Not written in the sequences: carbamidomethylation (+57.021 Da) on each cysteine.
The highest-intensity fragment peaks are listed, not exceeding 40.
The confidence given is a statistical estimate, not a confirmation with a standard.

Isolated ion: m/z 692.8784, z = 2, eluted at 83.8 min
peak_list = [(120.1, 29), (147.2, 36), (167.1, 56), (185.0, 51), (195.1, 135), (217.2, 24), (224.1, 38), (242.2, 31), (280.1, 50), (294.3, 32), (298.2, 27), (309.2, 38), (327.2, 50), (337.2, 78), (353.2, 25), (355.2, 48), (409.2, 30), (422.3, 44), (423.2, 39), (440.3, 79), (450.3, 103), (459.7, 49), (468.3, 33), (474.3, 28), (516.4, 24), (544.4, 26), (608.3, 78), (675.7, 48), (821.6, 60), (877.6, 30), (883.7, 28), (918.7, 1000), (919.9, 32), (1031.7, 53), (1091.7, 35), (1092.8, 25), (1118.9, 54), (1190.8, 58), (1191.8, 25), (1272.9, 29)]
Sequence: GHVDVIDFLLEK - 0.90
Formula: C64H101N15O19
Calculated mass: 1383.7398 Da
Precursor mass error: +1.8 ppm
Intensity explained: 16%
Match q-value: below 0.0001
Order taken from the database: G1-H2, I6-E11
Assigned peaks: 147.2 [y1] | 877.6 [y7] | 1190.8 [y10] | 195.1 [b2] | 294.3 [b3] | 409.2 [b4] | 167.1 [a2] | 120.1 [Imm-F] | 1191.8 [y10 iso1]

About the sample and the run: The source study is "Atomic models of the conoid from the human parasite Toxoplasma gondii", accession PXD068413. Sample organism: Toxoplasma gondii. Enzyme used for proteolysis: trypsin. Measurements were performed with Orbitrap Eclipse as the instrument. Fragments were measured at unit resolution, so match them within 0.5 m/z.